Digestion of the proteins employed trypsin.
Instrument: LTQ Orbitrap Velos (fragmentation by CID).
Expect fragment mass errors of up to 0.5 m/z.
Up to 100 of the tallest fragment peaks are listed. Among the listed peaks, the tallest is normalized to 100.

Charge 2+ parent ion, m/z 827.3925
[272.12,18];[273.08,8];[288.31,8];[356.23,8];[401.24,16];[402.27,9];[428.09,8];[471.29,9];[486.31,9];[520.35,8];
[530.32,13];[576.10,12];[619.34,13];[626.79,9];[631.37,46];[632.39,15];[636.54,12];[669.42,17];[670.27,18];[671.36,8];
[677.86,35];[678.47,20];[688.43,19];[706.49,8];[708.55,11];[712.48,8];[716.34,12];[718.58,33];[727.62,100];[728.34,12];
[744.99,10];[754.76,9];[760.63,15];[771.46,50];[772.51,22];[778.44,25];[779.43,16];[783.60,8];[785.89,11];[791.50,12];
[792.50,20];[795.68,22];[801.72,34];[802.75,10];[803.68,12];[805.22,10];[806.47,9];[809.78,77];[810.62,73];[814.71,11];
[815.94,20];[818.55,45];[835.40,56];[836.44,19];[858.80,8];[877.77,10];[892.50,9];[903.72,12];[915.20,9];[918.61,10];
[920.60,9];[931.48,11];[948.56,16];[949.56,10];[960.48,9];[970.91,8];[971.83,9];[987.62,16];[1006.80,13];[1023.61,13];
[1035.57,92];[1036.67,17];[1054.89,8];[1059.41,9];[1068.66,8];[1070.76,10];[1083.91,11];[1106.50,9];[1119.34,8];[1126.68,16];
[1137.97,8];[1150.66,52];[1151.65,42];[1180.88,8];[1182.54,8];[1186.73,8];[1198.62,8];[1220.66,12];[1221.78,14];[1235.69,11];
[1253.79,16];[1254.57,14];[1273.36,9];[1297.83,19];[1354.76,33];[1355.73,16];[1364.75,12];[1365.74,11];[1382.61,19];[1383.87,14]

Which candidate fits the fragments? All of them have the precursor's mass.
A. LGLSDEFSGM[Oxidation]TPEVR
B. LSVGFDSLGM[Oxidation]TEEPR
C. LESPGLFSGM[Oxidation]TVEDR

B, namely LSVGFDSLGM[Oxidation]TEEPR. How many b and y ions does each candidate match? 4 for A, 19 for B and 5 for C.

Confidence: near certain
Peaks accounted for:
- 272.12: y2 or a3
- 401.24: y3
- 486.31: b5-H2O
- 530.32: y4
- 619.34: b6
- 631.37: y5
- 632.39: y5 13C
- 677.86: y12^2
- 688.43: b7-H2O
- 706.49: b7
- 727.62: y13^2
- 778.44: y6
- 779.43: y6 13C
- 818.55: precursor-H2O^2
- 835.40: y7
- 836.44: y7 13C
- 948.56: y8
- 949.56: y8 13C
- 1023.61: b10
- 1035.57: y9
- 1036.67: y9 13C
- 1150.66: y10
- 1151.65: y10 13C
- 1235.69: b12-H2O
- 1253.79: b12
- 1297.83: y11
- 1354.76: y12
- 1355.73: y12 13C
- 1364.75: b13-H2O
- 1365.74: b13-H2O 13C
- 1382.61: b13